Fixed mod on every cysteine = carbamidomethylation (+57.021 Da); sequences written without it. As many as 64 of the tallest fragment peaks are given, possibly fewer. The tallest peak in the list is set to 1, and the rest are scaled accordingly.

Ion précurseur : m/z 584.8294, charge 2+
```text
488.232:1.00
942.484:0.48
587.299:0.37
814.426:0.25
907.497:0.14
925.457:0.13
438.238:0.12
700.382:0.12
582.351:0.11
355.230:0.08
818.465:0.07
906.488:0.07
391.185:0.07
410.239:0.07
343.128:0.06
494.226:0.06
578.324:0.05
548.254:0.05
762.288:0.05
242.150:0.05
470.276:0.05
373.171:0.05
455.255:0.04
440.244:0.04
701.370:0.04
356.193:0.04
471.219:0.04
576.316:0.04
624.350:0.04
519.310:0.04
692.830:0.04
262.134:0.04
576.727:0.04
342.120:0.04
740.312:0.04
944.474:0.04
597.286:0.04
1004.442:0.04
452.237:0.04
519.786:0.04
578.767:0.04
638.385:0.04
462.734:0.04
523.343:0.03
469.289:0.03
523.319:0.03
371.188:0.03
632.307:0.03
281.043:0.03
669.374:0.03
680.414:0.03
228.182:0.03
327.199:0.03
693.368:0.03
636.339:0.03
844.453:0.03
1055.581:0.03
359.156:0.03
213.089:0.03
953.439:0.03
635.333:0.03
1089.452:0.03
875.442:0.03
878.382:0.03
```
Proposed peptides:
1. LIQNLVPEDK (very high)
Chemical formula: C52H89N13O17 | Precursor mass error: -4.9 ppm | Share of listed intensity explained: 59% | Bonds covered: 7 of 9 | Organism: Mus musculus | Precursor neutral mass: 1167.644 Da | Termini: one end was not made by the enzyme
Matched peaks:
* 242.150 = IQ internal
* 262.134 = y2
* 327.199 = NLV internal
* 355.230 = b3
* 356.193 = IQN internal
* 373.171 = y3-H2O
* 391.185 = y3
* 455.255 = QNLV internal
* 462.734 = y8-H2O^2
* 488.232 = y4
* 576.316 = prec-NH3^2
* 582.351 = b5
* 587.299 = y5
* 700.382 = y6
* 814.426 = y7
* 925.457 = y8-NH3
* 942.484 = y8

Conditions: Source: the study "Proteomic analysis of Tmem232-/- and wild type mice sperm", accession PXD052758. Species sampled: Mus musculus. Sample conditions: material: sperm from caudal epididymis; time: 8 weeks old; multiplexed genotypes: Tmem232 knockout and wild type. The peptides come from proteins digested with trypsin. Run on timsTOF Pro. Where isotope peaks gave a fragment's charge, it was converted to its singly charged m/z.